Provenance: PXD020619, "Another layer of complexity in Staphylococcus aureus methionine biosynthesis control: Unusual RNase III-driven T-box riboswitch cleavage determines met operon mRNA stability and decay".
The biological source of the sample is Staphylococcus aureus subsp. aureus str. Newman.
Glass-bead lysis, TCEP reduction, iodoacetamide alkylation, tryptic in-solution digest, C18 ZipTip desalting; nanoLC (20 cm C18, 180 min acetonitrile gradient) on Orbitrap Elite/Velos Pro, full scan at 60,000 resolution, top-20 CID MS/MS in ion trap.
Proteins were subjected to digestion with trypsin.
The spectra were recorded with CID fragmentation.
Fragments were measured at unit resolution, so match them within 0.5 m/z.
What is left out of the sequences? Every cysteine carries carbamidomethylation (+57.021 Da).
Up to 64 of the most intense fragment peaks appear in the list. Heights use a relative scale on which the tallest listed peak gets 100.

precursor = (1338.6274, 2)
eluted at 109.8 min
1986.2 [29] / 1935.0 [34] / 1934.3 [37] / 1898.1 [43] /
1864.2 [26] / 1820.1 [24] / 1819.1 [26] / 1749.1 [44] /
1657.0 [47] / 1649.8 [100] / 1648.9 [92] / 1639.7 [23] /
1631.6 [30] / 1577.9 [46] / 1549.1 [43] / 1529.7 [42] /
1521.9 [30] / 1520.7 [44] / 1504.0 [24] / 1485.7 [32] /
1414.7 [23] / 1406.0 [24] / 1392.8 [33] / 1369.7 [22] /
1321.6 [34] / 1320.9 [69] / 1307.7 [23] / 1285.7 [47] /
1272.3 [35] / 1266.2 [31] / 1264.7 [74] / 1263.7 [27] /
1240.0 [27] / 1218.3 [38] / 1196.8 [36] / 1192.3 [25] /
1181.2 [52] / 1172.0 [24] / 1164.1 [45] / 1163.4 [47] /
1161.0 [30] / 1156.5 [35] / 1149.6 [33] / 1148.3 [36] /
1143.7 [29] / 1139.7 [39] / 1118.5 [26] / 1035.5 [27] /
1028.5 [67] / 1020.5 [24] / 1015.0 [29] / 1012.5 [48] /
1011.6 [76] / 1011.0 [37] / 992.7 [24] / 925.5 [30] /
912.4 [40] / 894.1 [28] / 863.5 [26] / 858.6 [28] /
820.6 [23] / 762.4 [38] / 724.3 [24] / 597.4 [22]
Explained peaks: y9 = 1020.5, y11 = 1263.7, y13 = 1520.7, y14 = 1648.9, y16 = 1819.1, y17 = 1934.3, b8 = 858.6, b10 = 1028.5, b11 = 1156.5, b12 = 1285.7, b15 = 1657.0, b17 = 1898.1, b9-NH3 = 912.4, b10-NH3 = 1011.6, b11-NH3 = 1139.7, b10-NH3 isotope = 1012.5, y13 isotope = 1521.9, y14 isotope = 1649.8, y16 isotope = 1820.1
Best hit: QQLNSTADAVQEQDQQLSNNFGLQ, good
Modifications: none
Elemental formula: C110H174N34O44
Calculated mass: 2675.2423 Da
Precursor error: -0.8 ppm
Matched intensity: 37%
Backbone bonds with an ion: 8 of 23
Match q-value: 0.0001
Precursor neutral mass: 2675.240 Da
Order not fixed by the main ion series: Q1-A7, A9-V10, D14-Q15, Q16-L17, S18-Q24